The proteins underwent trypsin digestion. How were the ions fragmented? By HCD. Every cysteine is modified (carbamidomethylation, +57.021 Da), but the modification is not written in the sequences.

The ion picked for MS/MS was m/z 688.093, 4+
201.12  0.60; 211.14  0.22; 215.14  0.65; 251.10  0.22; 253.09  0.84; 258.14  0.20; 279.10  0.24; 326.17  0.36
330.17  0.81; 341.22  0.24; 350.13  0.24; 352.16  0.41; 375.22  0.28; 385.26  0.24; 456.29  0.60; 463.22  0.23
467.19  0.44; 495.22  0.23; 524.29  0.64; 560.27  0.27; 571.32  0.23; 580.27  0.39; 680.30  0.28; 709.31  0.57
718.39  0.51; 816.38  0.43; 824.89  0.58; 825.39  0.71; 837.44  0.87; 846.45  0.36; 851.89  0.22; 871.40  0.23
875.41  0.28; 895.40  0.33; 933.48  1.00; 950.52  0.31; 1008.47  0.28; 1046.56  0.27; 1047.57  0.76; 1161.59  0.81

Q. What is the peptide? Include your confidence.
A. DHVDLEWKPPANDGGAPIDAYIVEK - 0.99

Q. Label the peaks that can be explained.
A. 211.14 internal PI, 253.09 b2, 258.14 y2-H2O, 326.17 internal PID, 350.13 internal DAY, 352.16 b3, 375.22 y3, 463.22 internal IDAY, 467.19 b4, 495.22 internal PPAND, 524.29 y9^2, 560.27 internal PIDAY, 580.27 b5, 709.31 b6, 816.38 b15^2, 837.44 y7, 851.89 b16^2, 895.40 b7, 950.52 y8, 1047.57 y9